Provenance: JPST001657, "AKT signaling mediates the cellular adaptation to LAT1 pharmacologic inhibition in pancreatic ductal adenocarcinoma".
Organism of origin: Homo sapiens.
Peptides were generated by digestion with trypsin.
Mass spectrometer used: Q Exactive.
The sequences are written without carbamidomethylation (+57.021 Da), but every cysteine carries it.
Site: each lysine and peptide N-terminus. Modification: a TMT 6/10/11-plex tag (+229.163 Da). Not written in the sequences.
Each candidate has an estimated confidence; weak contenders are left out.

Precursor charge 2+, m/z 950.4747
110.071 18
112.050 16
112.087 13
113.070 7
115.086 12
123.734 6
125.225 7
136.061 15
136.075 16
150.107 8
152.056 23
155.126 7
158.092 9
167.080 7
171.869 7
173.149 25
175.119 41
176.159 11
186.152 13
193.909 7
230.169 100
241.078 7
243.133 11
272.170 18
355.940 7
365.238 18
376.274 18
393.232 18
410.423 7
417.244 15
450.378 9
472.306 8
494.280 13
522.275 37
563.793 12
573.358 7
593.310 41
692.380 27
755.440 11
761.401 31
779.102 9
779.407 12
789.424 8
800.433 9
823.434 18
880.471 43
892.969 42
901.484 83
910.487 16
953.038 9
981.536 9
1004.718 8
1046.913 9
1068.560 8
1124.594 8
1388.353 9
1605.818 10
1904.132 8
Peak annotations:
230.17 whole tag
901.48 parent-H3PO4++
593.31 b3
175.12 y1
522.28 b2
761.40 b5-H3PO4
692.38 b4
393.23 b1
365.24 a1
136.08 imm(Y)
417.24 y3
494.28 a2
112.09 imm(R-NH3)
158.09 y1-NH3
Leading candidate: YEAVS(+79.97)PERLELER
Certainty: 99%
Mods: phosphorylation on S5; Molecular formula: C77[13C]4H132N20[15N]O29P; Calculated monoisotopic mass: 1898.9342 Da; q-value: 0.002; From protein: Mastermind-like protein 1 (MAML1, Q92585); Protein positions: 41-53; Protein's organism: Homo sapiens